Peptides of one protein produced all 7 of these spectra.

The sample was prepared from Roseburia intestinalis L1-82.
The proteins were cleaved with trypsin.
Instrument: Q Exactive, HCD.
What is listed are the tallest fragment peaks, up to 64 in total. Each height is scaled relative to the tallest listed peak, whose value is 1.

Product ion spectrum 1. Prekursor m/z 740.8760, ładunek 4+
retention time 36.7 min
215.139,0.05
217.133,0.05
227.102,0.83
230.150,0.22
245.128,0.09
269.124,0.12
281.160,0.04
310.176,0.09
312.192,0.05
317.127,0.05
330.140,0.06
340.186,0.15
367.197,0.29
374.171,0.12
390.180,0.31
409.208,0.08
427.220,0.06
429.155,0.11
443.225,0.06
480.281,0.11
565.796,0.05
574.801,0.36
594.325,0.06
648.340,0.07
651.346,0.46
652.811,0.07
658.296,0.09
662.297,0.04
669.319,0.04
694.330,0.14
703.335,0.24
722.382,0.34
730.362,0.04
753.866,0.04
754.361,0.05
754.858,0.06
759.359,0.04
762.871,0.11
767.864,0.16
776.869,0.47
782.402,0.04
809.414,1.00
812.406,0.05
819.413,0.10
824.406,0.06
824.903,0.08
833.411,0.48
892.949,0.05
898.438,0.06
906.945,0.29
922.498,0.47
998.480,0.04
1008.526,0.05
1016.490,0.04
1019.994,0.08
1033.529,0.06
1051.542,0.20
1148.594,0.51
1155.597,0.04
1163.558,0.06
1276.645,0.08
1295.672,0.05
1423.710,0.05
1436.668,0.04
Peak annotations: y2 +YK 310.176, y3 +G 367.197, y4 +I 480.281, y5 +N 594.325, y6 +G 651.346, y7 +A 722.382, y8 +S 809.414, y9 +I 922.498, y10 +E 1051.542, y11 +P 1148.594, y11(2+) 574.801, y12 +F 1295.672, y12(2+) 648.340, b2 +TK 230.150, b3 +C(cam) 390.180, b6 +PGN 658.296, b13(2+) 652.811, b14(2+) +T 703.335, b15(2+) +F 776.869, b16(2+) +I 833.411, b17(2+) +F 906.945, b19(2+) +PE 1019.994, y10-18 1033.529, y11-18(2+) 565.796, b14-18(2+) 694.330, b15-18(2+) 767.864, b16-18(2+) 824.406, b16-17(2+) 824.903, b17-17(2+) 898.438, int FP-28 217.133, int PE 227.102, int FP 245.128, int PGN 269.124, int SAGN 330.140, int PEI 340.186, int FPE 374.171, int PEIS 427.220, int C(cam)PGN 429.155
Hits:
1. TKC(cam)PGNPVAGHANTFIFPEISAGNIGYK: high, 99%

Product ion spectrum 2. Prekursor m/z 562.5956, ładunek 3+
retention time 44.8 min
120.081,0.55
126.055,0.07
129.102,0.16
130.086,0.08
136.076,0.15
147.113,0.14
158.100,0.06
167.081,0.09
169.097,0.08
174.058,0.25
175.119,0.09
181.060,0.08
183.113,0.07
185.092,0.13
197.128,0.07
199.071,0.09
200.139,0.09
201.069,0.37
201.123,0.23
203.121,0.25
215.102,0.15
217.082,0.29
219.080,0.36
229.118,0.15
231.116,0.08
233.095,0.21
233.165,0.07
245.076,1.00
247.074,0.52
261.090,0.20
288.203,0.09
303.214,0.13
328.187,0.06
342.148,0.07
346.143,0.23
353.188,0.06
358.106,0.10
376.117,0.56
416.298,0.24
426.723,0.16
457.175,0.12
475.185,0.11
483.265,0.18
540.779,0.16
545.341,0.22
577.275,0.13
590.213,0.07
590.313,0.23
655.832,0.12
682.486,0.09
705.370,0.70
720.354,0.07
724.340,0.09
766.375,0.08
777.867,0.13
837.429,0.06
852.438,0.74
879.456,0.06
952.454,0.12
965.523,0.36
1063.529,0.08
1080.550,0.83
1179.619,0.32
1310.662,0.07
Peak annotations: y1 +K 147.113, y2 +R 303.214, y3 +L 416.298, y4 +E 545.341, y5 +C(cam) 705.370, y5(2+) 353.188, y6 +F 852.438, y6(2+) 426.723, y7 +L 965.523, y7(2+) 483.265, y8 +D 1080.550, y8(2+) 540.779, y9 +V 1179.619, y9(2+) 590.313, y10 +M 1310.662, y10(2+) 655.832, y11(2+) +E 720.354, y12(2+) +D 777.867, b2 +MD 247.074, b3 +E 376.117, y1-18 129.102, y1-17 130.086, y3-17(2+) 200.139, y8-17 1063.529, b3-18 358.106, a2 219.080, int DL-28 201.123, int MV-28 203.121, int VD 215.102, int DE-28 217.082, int DL 229.118, int MV 231.116, int EM-28 233.095, int DE 245.076, int EM 261.090, int VDL 328.187, int MVD 346.143, int DEMV 475.185, imm. F 120.081
Hits:
1. MDEMVDLFC(cam)ELRK: high, 99%

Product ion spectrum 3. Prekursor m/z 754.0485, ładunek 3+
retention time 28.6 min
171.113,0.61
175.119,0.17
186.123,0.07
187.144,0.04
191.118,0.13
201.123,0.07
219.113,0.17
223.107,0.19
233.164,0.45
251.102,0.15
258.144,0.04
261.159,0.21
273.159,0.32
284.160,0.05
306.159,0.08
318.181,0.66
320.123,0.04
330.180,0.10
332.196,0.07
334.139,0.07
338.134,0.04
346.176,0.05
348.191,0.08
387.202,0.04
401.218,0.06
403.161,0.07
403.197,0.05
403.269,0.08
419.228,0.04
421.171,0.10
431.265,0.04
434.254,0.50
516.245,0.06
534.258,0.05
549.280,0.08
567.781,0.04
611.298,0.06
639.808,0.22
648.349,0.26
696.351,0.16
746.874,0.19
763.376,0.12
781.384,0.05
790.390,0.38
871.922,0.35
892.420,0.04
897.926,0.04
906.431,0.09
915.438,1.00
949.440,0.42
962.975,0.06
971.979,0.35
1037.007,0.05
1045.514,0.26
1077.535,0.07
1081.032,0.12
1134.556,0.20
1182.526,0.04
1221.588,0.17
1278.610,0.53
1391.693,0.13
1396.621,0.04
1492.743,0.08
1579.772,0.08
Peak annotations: y1 +R 175.119, y2 +M 306.159, y3 +K 434.254, y4 +D 549.280, y5 +V 648.349, y6 +D 763.376, y7 +E 892.420, y8 +G 949.440, y9 +K 1077.535, y10 +G 1134.556, y10(2+) 567.781, y11 +S 1221.588, y11(2+) 611.298, y12 +G 1278.610, y12(2+) 639.808, y13 +L 1391.693, y13(2+) 696.351, y14 +T 1492.743, y14(2+) 746.874, y15 +S 1579.772, y15(2+) 790.390, y16(2+) +Y 871.922, y17(2+) +S 915.438, y18(2+) +L 971.979, y19(2+) +F 1045.514, y20(2+) +A 1081.032, b2 +VA 171.113, b3 +F 318.181, b4 +L 431.265, y15-18(2+) 781.384, y17-18(2+) 906.431, y18-18(2+) 962.975, y19-17(2+) 1037.007, a4 403.269, int GK 186.123, int AF-28 191.118, int LS 201.123, int AF 219.113, int SY-28 223.107, int FL-28 233.164, int SY 251.102, int LGS 258.144, int FL 261.159, int SYS-18 320.123, int FLS-18 330.180, int AFL 332.196, int SYS 338.134, int FLS 348.191, int AFLS 419.228
Hits:
1. VAFLSYSTLGSGKGEDVDKMR: high, 99%

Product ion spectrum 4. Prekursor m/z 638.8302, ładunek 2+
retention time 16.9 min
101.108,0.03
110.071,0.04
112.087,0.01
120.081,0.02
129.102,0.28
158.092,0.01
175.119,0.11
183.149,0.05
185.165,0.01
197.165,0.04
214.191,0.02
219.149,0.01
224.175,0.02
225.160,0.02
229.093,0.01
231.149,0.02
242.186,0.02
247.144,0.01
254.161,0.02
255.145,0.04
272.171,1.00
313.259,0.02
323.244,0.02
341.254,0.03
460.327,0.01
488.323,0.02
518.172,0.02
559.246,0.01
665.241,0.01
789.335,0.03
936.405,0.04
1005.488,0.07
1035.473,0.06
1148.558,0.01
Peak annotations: y1 +R 175.119, y2 +P 272.171, y5 +GDD 559.246, y7 +TE 789.335, y8 +F 936.405, y9 +V 1035.473, y10 +I 1148.558, b2 +KI 242.186, b3 +V 341.254, b4 +F 488.323, b9 1005.488, y1-17 158.092, y2-18 254.161, y2-17 255.145, b2-18 224.175, b2-17 225.160, b3-18 323.244, a1 101.108, a2 214.191, a3 313.259, a4 460.327, int VF-28 219.149, int VF 247.144, imm. R-17 112.087, imm. F 120.081
Hits:
1. KIVFTEGDDPR: high, 99%

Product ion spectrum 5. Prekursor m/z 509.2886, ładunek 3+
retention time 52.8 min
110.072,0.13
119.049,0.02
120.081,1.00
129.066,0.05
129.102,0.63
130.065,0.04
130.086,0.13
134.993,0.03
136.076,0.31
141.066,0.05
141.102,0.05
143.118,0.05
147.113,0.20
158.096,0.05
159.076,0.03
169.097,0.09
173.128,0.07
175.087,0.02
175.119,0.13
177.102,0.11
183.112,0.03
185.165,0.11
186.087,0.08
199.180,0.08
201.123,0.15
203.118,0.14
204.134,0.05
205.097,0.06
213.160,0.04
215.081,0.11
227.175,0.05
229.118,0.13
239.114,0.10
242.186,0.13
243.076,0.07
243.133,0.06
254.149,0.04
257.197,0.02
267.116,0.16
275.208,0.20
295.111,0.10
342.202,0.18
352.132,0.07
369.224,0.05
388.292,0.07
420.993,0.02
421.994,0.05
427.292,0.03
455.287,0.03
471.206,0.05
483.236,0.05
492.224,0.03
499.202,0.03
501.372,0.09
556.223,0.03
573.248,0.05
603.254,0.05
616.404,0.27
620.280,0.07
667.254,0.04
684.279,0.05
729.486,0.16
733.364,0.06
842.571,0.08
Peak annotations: y1 +K 147.113, y2 +K 275.208, y3 +L 388.292, y4 +I 501.372, y5 +D 616.404, y6 +I 729.486, y7 +L 842.571, b2 +M(ox)F 295.111, b3 +G 352.132, b4 +F 499.202, b5 +G 556.223, b6 +Q 684.279, y1-18 129.102, y1-17 130.086, y2-18 257.197, b5-64 492.224, b6-64 620.280, b6-17 667.254, b7-64 733.364, a2 267.116, a4 471.206, int FG-28 177.102, int GQ 186.087, int LI-28 199.180, int ID-28 201.123, int FG 205.097, int LI 227.175, int ID 229.118, int LK 242.186, int LID 342.202, int LIDI 455.287, imm. F 120.081
Hits:
1. M(ox)FGFGQLIDILKK: high, 99%

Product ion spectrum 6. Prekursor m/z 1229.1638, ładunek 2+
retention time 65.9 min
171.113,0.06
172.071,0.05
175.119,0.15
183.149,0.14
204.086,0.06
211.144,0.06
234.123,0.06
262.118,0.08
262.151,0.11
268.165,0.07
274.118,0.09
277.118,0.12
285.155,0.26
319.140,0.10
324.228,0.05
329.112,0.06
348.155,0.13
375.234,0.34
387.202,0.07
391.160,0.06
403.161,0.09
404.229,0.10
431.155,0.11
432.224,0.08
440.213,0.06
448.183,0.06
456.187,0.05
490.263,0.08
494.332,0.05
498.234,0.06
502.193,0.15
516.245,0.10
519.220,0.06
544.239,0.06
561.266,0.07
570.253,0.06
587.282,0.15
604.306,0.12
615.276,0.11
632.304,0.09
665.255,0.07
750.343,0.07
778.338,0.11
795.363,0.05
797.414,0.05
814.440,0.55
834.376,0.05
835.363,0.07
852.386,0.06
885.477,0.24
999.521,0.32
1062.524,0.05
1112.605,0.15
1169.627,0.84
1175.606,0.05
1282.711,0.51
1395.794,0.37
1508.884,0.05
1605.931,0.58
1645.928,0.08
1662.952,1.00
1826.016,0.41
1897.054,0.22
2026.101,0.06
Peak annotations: y1 +R 175.119, y2 +S 262.151, y3 +L 375.234, y4 +D 490.263, y5 +N 604.306, y7 +PI 814.440, y8 +A 885.477, y9 +N 999.521, y10 +L 1112.605, y11 +G 1169.627, y12 +L 1282.711, y13 +L 1395.794, y14 +I 1508.884, y15 +P 1605.931, y16 +G 1662.952, y17 +Y 1826.016, y18 +A 1897.054, y19 +E 2026.101, b2 +LG 171.113, b3 +N 285.155, b4 +F 432.224, b5 +E 561.266, b6 +A 632.304, b7 +Y 795.363, b8 +G 852.386, b10 +PI 1062.524, b11 +L 1175.606, y5-17 587.282, y7-17 797.414, y16-17 1645.928, b5-17 544.239, b6-17 615.276, b7-17 778.338, b8-18 834.376, b8-17 835.363, a4 404.229, int GN 172.071, int PI-28 183.149, int PI 211.144, int NF-28 234.123, int NF 262.118, int GPI 268.165, int FE 277.118, int GNF 319.140, int PIL 324.228, int FEA 348.155, int NFE 391.160, int PIND 440.213, int GNFE 448.183, int PILLG 494.332
Hits:
1. LGNFEAYGPILLGLNAPINDLSR: high, 99%

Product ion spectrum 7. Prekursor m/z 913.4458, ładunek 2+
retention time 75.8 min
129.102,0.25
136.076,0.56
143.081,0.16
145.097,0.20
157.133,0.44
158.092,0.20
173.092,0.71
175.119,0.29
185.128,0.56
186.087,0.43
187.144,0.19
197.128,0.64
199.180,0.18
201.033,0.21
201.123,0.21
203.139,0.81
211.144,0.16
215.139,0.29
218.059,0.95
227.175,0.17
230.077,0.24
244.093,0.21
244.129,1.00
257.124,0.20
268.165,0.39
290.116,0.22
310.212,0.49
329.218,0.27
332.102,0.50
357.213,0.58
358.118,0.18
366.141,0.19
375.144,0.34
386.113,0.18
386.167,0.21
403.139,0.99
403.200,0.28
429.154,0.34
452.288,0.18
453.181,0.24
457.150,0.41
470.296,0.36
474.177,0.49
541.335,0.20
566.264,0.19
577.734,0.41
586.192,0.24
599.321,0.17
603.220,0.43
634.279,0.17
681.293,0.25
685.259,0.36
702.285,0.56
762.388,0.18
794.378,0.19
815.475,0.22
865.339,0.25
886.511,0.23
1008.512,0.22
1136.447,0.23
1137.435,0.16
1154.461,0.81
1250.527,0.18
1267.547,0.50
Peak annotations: y2 +LA 203.139, b2 +GC(cam) 218.059, b3 +N 332.102, b4 +A 403.139, b5 +A 474.177, b6 +E 603.220, b7 +V 702.285, b11 1154.461, b12 +I 1267.547, y2-18 185.128, y6-18 541.335, b4-17 386.113, b5-17 457.150, b6-17 586.192, b7-17 685.259, b11-18 1136.447, b11-17 1137.435, b12-17 1250.527, a4 375.144, int TAA 244.129, int NAA 257.124, int SMA 290.116, int ITAA 357.213, int NAAE 386.167, int SMAI 403.200, int YSMA 453.181, imm. Y 136.076
Hits:
1. GC(cam)NAAEVYSMAIITAALA: high, 99%

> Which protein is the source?
Phosphate acetyltransferase (pta, C7GFE6).

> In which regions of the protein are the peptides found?
MFGFGQLIDILKK (20-32), KIVFTEGDDPR (36-46), MDEMVDLFCELRK (96-108), VAFLSYSTLGSGKGEDVDKMR (222-242), TKCPGNPVAGHANTFIFPEISAGNIGYK (274-301), LGNFEAYGPILLGLNAPINDLSR (306-328), GCNAAEVYSMAIITAALA (329-346).

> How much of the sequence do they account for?
In residues: 127 of 346, or 37%.